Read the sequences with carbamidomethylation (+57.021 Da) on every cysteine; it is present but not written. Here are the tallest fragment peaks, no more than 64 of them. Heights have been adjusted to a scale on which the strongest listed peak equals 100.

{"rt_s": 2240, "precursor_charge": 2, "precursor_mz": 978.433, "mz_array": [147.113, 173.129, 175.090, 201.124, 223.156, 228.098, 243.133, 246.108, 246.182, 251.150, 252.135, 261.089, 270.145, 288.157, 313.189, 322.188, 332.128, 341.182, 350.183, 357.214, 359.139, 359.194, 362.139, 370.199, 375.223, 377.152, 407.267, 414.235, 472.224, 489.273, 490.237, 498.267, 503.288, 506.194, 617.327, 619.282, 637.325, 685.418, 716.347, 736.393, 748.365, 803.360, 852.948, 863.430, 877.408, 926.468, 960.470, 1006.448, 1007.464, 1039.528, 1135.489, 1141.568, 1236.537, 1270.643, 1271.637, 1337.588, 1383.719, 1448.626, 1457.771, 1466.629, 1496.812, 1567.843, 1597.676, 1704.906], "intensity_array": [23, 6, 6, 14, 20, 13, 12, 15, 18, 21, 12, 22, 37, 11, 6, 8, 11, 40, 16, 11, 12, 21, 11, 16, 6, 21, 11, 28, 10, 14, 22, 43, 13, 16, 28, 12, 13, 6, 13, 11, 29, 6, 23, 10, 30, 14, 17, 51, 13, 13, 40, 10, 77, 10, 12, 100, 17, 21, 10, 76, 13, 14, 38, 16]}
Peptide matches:
- LSSAMETTEEEMNQEVK	99%
PTMs: none
Explained intensity: 64%
Bonds covered: 15 of 16
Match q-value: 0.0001
Protein match: Acetyl-CoA carboxylase (PSYICH_LOCUS350, A0A9P0CJ11)
Location: 1268-1284
Protein's organism: Psylliodes chrysocephalus
Precursor neutral mass: 1954.851 Da
Order taken from the database: L1-S2
Ion assignments: 147.113 y1+, 173.129 a2+, 201.124 b2+, 228.098 internal SSA-H2O, 246.108 internal SSA, 246.182 y2+, 261.089 internal ME, 270.145 b3-H2O+, 288.157 b3+, 332.128 internal AME, 341.182 b4-H2O+, 357.214 y3-H2O+, 359.194 b4+, 362.139 internal MET, 375.223 y3+, 377.152 internal SSAM, 472.224 b5-H2O+, 490.237 b5+, 503.288 y4+, 617.327 y5+, 619.282 b6+, 748.365 y6+, 803.360 b8-H2O+, 877.408 y7+, 1006.448 y8+, 1135.489 y9+, 1236.537 y10+, 1337.588 y11+, 1448.626 y12-H2O+, 1466.629 y12+, 1597.676 y13+

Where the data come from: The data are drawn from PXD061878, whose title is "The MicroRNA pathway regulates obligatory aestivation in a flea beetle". Source organism: Psylliodes chrysocephalus. Sample conditions: material: whole body, adult females (pool of 4). Proteolysis: trypsin. Recorded with HCD fragmentation (instrument: Q Exactive).